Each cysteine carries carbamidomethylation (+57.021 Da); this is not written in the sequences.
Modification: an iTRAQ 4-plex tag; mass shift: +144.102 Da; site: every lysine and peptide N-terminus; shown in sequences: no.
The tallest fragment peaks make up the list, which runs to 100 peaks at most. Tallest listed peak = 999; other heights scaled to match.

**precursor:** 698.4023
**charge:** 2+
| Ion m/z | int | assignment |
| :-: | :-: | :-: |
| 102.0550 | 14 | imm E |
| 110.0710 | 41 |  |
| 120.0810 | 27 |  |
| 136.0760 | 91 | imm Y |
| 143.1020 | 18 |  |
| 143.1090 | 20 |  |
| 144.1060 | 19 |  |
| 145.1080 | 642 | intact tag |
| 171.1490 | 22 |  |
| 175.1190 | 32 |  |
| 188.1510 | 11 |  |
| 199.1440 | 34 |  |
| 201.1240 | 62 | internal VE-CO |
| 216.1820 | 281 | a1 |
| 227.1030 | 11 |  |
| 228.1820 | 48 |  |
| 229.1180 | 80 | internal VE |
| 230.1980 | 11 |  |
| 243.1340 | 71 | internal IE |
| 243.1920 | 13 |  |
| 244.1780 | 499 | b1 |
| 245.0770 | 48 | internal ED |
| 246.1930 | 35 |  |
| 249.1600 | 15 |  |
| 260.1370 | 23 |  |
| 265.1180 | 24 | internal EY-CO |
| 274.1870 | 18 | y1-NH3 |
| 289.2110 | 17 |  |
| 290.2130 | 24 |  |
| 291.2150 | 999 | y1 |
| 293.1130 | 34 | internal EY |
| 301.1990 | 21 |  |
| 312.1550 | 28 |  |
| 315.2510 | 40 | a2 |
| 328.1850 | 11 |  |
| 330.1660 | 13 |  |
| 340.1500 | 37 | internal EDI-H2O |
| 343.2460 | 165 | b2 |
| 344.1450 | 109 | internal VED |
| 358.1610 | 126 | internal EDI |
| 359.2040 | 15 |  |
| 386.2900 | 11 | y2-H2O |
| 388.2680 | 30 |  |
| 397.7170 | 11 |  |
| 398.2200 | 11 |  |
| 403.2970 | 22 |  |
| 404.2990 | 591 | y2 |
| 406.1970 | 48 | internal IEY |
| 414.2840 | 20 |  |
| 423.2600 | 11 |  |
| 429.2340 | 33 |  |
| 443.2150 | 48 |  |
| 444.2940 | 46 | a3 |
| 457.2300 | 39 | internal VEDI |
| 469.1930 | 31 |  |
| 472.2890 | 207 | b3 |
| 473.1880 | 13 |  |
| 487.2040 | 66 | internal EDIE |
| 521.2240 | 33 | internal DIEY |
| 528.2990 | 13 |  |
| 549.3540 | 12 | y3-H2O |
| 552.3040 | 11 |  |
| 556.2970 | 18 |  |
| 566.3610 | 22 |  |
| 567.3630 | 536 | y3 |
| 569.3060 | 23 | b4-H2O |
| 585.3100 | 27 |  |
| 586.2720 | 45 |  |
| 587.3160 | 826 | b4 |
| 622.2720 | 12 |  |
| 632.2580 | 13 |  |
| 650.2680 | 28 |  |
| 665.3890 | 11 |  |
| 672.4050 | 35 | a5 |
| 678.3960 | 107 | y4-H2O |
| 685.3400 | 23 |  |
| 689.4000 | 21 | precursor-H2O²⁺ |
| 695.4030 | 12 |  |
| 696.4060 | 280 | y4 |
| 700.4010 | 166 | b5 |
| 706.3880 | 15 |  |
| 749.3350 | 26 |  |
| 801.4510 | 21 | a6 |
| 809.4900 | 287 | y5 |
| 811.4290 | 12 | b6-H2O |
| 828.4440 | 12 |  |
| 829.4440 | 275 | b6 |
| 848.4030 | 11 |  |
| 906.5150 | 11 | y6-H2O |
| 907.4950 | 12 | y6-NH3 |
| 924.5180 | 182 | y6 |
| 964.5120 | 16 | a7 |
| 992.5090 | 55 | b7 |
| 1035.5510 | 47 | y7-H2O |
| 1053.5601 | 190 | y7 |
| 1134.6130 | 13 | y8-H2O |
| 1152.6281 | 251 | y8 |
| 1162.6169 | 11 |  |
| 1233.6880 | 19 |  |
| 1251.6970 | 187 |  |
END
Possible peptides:
#1 VVEDIEYLK [very strong, 99%]
Calculated mass: 1394.7901 Da
Precursor error: -0.0 ppm
Share of listed intensity explained: 86%
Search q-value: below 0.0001
Protein: NADH dehydrogenase [ubiquinone] 1 alpha subcomplex subunit 10, mitochondrial (Ndufa10, Q99LC3)
Residues: 269-277
Species: Mus musculus
Observed mass: 1394.790 Da
Order not fixed by the main ion series: none

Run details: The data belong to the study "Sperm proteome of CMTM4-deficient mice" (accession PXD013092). This sample is of Mus musculus origin. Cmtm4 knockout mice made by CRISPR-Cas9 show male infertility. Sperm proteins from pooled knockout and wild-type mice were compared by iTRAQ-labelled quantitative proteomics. enzyme=trypsin. Spectra were acquired on Q Exactive.